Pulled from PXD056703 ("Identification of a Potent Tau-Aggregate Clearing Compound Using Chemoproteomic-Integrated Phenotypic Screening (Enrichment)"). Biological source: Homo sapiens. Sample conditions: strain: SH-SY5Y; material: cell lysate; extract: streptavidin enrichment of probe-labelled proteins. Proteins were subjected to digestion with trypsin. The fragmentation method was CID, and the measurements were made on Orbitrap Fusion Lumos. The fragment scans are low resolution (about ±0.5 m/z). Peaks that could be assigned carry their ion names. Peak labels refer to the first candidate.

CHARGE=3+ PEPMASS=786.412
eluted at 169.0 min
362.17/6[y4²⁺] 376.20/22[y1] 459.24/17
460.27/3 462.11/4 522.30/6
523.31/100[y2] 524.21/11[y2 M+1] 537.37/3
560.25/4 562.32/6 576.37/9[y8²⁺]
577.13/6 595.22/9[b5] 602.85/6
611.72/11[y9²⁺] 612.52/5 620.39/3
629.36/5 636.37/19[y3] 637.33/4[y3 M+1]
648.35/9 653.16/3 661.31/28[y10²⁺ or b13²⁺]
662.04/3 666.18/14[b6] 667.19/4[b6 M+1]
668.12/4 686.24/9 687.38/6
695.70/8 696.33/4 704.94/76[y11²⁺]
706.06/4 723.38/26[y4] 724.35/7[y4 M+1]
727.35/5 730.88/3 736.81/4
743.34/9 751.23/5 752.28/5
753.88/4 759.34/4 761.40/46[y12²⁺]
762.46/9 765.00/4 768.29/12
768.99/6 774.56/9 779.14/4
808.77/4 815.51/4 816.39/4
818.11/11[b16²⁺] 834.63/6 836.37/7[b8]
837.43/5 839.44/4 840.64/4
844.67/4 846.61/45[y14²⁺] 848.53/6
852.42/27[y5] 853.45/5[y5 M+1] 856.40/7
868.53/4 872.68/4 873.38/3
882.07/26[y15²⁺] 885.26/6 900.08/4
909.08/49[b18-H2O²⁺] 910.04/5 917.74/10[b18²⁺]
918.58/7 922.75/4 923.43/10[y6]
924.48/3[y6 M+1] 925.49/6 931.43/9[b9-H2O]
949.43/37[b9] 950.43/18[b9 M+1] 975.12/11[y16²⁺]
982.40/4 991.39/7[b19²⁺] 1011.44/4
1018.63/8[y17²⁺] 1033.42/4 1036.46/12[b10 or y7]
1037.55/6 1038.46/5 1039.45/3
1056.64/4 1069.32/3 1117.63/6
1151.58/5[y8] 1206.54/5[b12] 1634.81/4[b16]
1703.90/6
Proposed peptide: GYTSWAIGLSVADLAESIM(+15.99)K(+229.16)
How sure: 99%
Cleavages seen: 14 of 19
Protein's organism: Homo sapiens
Neutral mass: 2356.214 Da